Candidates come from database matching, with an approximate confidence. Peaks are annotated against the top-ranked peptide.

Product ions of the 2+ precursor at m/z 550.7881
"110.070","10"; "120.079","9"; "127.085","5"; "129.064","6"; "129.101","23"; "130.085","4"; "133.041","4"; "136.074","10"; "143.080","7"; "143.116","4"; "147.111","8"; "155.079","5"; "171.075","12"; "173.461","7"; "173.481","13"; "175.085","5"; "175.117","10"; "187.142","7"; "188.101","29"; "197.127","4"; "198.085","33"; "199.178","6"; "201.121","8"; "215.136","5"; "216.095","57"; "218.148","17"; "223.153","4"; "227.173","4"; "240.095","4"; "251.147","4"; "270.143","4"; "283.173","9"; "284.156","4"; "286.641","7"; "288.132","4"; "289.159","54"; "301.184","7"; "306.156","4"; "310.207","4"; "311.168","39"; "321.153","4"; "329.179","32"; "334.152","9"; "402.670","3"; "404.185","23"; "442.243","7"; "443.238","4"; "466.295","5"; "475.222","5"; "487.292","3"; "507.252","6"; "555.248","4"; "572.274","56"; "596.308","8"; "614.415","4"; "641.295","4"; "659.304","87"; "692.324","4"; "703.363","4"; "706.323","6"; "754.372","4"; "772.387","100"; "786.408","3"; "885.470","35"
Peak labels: {"y1": 175.12, "y3": 289.16, "y4": 404.19, "y5": 475.22, "y6": 572.27, "y6^2+": 286.64, "y7": 659.30, "y8": 772.39, "y9": 885.47, "y9^2+": 443.24, "b2": 216.10, "b3": 329.18, "y6-NH3": 555.25, "y7-H2O": 641.30, "y7-H2O^2+": 321.15, "y8-H2O": 754.37, "b2-H2O": 198.09, "b3-H2O": 311.17, "a2": 188.10, "a3": 301.18, "internal-TI-CO": 187.14, "internal-TI-H2O": 197.13, "internal-IL-CO": 199.18, "internal-LS": 201.12, "internal-TI": 215.14, "internal-IL": 227.17}
Top candidate: NTILSPAN[Deamidated]GGR
Confidence: very strong, 99%
Modified residues: deamidation on N8; Calculated monoisotopic mass: 1099.5622 Da; Mass error: -0.5 ppm; Matched intensity: 71%; Bond coverage: 8 of 10; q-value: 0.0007; Source protein: Collagen alpha-3(VI) chain-like protein (ROHU_018803, A0A498NB91); Protein positions: 727-737; Organism: Labeo rohita; Order not fixed by the main ion series: N1-T2

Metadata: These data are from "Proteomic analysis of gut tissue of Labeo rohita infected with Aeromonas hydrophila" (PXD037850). Source species: Labeo rohita. Sample details: material: intestine tissue; treatment: vehicle (PBS injection); time: 48 hours post infection. The protease used was trypsin. Measured on Orbitrap Fusion (HCD).